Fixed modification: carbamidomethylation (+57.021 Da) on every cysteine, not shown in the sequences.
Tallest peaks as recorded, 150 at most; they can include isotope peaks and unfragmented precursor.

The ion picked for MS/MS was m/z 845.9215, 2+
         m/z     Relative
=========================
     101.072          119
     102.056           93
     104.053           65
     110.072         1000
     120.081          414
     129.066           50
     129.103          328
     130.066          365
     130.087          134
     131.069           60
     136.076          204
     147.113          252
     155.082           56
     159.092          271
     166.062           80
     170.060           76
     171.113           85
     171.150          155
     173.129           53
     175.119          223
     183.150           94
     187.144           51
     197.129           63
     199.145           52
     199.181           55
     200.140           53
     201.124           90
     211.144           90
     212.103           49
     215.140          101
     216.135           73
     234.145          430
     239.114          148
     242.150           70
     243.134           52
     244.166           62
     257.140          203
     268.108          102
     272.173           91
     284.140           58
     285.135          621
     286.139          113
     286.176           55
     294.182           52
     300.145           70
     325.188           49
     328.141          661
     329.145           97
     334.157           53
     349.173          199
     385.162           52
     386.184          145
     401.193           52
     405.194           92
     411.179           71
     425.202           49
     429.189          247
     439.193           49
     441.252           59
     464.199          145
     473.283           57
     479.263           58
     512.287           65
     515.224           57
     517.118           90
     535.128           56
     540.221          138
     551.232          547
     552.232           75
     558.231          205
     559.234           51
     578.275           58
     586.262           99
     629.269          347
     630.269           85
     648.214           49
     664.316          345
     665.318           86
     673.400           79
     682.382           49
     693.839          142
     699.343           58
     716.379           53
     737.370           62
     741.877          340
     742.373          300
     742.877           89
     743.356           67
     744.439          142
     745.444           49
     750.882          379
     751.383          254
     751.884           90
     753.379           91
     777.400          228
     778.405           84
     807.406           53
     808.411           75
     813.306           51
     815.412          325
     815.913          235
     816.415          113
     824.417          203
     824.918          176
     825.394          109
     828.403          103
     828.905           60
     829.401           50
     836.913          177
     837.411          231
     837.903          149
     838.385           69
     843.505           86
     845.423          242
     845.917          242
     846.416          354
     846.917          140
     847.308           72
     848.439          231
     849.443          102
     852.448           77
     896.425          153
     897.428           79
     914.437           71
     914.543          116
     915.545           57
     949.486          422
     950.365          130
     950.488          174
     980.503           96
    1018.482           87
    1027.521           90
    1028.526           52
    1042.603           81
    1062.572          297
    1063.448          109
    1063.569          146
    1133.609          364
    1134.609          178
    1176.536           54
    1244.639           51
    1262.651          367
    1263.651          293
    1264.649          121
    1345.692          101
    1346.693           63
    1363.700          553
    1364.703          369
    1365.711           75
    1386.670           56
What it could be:
* [+43.0058]-FHTEALTALLSDDSK (99%)
Backbone bonds with an ion: 14 of 14
Source protein: Eukaryotic peptide chain release factor subunit 1 (ETF1, P62495)
Location: 131-145
Taxon: Homo sapiens
Measured neutral mass: 1689.828 Da
Order taken from the database: none
Fragment assignments: 102.056 [Imm-E], 110.072 [Imm-H], 120.081 [Imm-F], 129.103 [y1-H2O], 130.087 [y1-NH3], 147.113 [y1], 173.129 [internal LS-CO], 187.144 [internal LT-CO], 197.129 [internal LT-H2O], 201.124 [internal LS], 215.140 [internal LT], 216.135 [y2-H2O], 234.145 [y2], 239.114 [internal HT], 286.176 [internal ALT], 300.145 [a2], 328.141 [b2], 329.145 [b2 M+1], 349.173 [y3], 401.193 [a3], 411.179 [b3-H2O], 429.189 [b3], 439.193 [internal HTEA], 464.199 [y4], 540.221 [b4-H2O], 551.232 [y5], 552.232 [y5 M+1], 558.231 [b4], 559.234 [b4 M+1], 629.269 [b5], 630.269 [b5 M+1], 664.316 [y6], 665.318 [y6 M+1], 741.877 [y14-H2O^2], 742.373 [y14-H2O^2 M+1], 742.877 [y14-H2O^2 M+2], 750.882 [y14^2], 751.383 [y14^2 M+1], 751.884 [y14^2 M+2], 777.400 [y7], 778.405 [y7 M+1], 825.394 [b7-H2O], 836.913 [prec-H2O^2], 837.411 [prec-NH3^2], 845.917 [prec^2], 846.416 [prec^2 M+1], 846.917 [prec^2 M+2], 848.439 [y8], 849.443 [y8 M+1], 896.425 [b8-H2O], 897.428 [b8-H2O M+1], 914.437 [b8], 949.486 [y9], 950.488 [y9 M+1], 1027.521 [b9], 1028.526 [b9 M+1], 1062.572 [y10], 1063.569 [y10 M+1], 1133.609 [y11], 1134.609 [y11 M+1], 1244.639 [y12-H2O], 1262.651 [y12], 1263.651 [y12 M+1], 1264.649 [y12 M+2], 1345.692 [y13-H2O], 1346.693 [y13-H2O M+1], 1363.700 [y13], 1364.703 [y13 M+1], 1365.711 [y13 M+2]

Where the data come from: Material from Homo sapiens was analysed. Sample details: material: bladder tissue; method: LC-MS/MS, Q Exactive HF. Protease: trypsin. Note that fragmentation was by HCD.